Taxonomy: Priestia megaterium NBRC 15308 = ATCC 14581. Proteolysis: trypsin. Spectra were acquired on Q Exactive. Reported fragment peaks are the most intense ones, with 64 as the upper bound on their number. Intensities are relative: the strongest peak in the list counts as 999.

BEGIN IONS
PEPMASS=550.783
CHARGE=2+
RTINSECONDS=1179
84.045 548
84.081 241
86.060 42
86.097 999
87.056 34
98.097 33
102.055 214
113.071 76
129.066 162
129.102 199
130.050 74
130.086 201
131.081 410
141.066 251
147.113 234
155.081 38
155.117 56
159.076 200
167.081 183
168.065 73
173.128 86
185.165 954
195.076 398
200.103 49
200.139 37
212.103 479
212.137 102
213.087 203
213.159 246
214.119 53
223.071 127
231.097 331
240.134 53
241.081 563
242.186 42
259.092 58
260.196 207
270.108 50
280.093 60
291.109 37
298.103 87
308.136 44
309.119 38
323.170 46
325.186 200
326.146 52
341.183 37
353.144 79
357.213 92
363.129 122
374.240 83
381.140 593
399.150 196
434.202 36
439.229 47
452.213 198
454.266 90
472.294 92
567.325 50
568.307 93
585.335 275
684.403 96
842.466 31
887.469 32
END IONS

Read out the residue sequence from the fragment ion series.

Converting the precursor at m/z 550.783 (2+) to neutral mass gives 1099.551 Da.

For the y series, read from the C-terminus and start from water plus a proton (19.018):
y1 147.113: +128.095 = K
y2 260.196: +113.083 = L/I
y3 374.240: +114.044 = N
y5 585.335: +211.095 = a gap, perhaps N + P
y6 684.403: +99.068 = V
y8 842.466: +158.063 = a gap, perhaps A + S, or G + T
Between the last y ion and the whole peptide (MH+): 258.09 = maybe E + E

These steps get as far as (258.09 Da)(158.063 Da)V(211.095 Da)NLK, leaving the gaps open. Leu and Ile weigh the same, so both are written L.

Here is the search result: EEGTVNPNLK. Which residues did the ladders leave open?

258.09: EE, 258.085 by calculation
158.063: GT, 158.069 by calculation
211.095: NP, 211.096 by calculation
The whole peptide comes to 1099.551 Da, against 1099.551 measured.

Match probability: 0.99
Fragment ions:
ion	m/z
immonium E-18	84.045
immonium K-17	84.081
immonium L/I	86.097
immonium N	87.056
a1	102.055
y1-18	129.102
y1-17	130.086
y1	147.113
a2	231.097
b2-18	241.081
y2-18	242.186
b2	259.092
y2	260.196
b3-18	298.103
int. PNL	325.186
int. NPN	326.146
y3-17	357.213
y3	374.240
b4-18	399.150
int. NPNL	439.229
y4-17	454.266
y5-17	568.307
y5	585.335
y6	684.403
y8	842.466